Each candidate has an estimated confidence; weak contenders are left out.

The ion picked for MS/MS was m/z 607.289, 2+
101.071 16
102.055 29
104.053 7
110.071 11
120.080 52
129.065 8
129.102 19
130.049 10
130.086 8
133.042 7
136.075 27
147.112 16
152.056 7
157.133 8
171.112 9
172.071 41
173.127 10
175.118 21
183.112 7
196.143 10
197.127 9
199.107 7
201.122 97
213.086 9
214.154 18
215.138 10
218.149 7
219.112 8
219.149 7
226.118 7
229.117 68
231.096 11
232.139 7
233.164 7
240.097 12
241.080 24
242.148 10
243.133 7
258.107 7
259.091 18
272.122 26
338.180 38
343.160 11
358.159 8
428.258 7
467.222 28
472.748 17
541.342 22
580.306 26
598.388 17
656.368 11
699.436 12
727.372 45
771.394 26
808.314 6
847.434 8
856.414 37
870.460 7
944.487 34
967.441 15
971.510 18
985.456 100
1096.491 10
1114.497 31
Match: VEEEFLEYR, near certain, 99%
PTMs: none
Cleavages seen: 8 of 8
Fragment assignments:
- 175.118: y1
- 338.180: y2
- 467.222: y3
- 580.306: y4
- 727.372: y5
- 856.414: y6
- 985.456: y7
- 1114.497: y8
- 229.117: b2
- 358.159: b3
- 967.441: y7-18
- 1096.491: y8-18
- 201.122: a2
- 215.138: int(LE-28)
- 231.096: int(EE-28)
- 241.080: int(EE-18)
- 243.133: int(LE)
- 259.091: int(EE)
- 102.055: immonium E
- 120.080: immonium F
- 136.075: immonium Y

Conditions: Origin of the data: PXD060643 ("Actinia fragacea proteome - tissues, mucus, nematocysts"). The sample was prepared from Actinia fragacea. Recorded for this sample: extract: SDT buffer protein extract, trypsin digest. Digestion was done with trypsin. Recorded with HCD fragmentation (instrument: Q Exactive HF).